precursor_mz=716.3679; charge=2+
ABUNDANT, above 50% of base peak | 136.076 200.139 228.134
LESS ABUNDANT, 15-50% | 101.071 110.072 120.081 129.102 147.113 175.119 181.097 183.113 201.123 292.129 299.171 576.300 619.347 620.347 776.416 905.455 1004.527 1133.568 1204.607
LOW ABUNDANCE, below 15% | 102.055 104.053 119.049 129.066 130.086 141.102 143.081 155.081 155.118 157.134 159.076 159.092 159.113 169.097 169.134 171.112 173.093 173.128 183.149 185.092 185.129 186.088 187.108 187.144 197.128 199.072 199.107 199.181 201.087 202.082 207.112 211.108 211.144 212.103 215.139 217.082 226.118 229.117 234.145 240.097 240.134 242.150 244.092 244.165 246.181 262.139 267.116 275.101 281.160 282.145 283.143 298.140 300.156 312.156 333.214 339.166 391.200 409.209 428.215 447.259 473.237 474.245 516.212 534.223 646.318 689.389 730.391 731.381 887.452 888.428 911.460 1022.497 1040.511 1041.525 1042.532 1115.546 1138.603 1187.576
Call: NLAEVESIENSVK (0.99)
Elemental formula: C60H102N16O24 | Precursor error: -2.8 ppm | Matched intensity: 41% | Bonds covered: 11 of 12
Peak assignments: {"102.06": "Imm-E", "129.10": "y1-18", "130.09": "y1-17", "147.11": "y1", "200.14": "a2", "211.11": "b2-17", "228.13": "b2", "246.18": "y2", "281.16": "b3-18", "282.15": "b3-17", "299.17": "b3", "300.16": "int AEV", "333.21": "y3", "428.22": "b4", "447.26": "y4", "576.30": "y5", "689.39": "y6", "776.42": "y7", "887.45": "y8-18", "888.43": "y8-17", "905.46": "y8", "1004.53": "y9", "1133.57": "y10", "1187.58": "y11-17", "1204.61": "y11"}

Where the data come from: Sample origin: Drosophila melanogaster. Peptides were generated by digestion with trypsin. Mass spectrometer Q Exactive, fragmentation HCD.